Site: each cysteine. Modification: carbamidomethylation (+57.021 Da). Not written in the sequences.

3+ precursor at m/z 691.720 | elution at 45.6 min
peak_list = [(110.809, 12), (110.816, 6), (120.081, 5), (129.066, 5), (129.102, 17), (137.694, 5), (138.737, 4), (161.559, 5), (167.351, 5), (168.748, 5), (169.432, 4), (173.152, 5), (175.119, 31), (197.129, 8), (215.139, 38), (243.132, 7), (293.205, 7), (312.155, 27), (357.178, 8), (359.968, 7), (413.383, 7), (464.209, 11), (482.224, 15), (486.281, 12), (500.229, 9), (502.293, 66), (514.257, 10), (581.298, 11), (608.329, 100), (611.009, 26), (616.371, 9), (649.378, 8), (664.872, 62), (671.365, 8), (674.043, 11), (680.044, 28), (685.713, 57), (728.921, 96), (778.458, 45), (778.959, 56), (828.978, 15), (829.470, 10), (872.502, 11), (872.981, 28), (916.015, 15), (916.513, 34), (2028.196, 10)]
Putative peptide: ELSSTVKIPDAAFIQAARR (confidence 99%)
Modifications: none; Explained intensity: 69%; Protein: Intron Large complex component GCFC2 (GCFC2, P16383); Protein positions: 127-145; Organism: Homo sapiens; Precursor neutral mass: 2072.138 Da
Explained peaks:
- y1, 175.12
- y9++, 502.29
- y11++, 608.33
- y12++, 664.87
- y13++, 728.92
- y14++, 778.46
- y15++, 828.98
- y16++, 872.50
- y17++, 916.02
- y17+++, 611.01
- b2, 243.13
- b3-H2O, 312.16
- b5-H2O, 500.23
- b13-H2O++, 671.37
- a2, 215.14
- precursor-H2O+++, 685.71
- F immonium, 120.08
- y14++ iso1, 778.96

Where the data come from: In terms of species, the sample is from Homo sapiens. Peptides were produced with trypsin as the protease. Acquired with HCD fragmentation.